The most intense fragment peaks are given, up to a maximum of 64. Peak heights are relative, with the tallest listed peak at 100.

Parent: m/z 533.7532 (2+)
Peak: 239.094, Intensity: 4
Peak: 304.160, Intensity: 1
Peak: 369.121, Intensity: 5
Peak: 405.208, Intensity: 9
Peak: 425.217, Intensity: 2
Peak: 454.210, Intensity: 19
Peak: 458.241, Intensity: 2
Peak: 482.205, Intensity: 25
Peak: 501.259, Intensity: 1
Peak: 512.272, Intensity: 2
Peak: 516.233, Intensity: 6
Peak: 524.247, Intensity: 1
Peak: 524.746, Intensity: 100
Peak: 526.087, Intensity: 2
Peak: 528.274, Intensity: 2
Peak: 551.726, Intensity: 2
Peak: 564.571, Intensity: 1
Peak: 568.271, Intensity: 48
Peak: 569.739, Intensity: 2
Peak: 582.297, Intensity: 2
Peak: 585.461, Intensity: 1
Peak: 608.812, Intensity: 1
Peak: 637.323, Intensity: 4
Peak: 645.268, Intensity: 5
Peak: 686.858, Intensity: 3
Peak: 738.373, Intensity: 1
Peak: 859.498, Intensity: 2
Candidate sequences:
#1 QPCGIYTER: 0.99
Elemental formula: C45H71N13O15S; Mass error: +0.5 ppm; Backbone bonds with an ion: 4 of 8; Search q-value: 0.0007; Taxon: Homo sapiens; Precursor neutral mass: 1065.492 Da; Order not fixed by the main ion series: Q1-C3, G4-I5, E8-R9
Fragment matches: 304.160: y2; 369.121: b4-NH3; 405.208: y3; 482.205: b5-NH3; 524.746: p-H2O++; 568.271: y4; 645.268: b6-NH3; 738.373: y6

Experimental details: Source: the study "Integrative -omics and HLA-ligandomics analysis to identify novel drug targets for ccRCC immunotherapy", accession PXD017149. The origin of the sample is Homo sapiens. Conditions of this sample: material: tumor tissue; clinical group: clear cell renal cell carcinoma; extract: HLA class I peptides (W6/32 immunoprecipitation). Note that the peptides were measured with no protease digestion. Run on LTQ Orbitrap, fragmented with CID.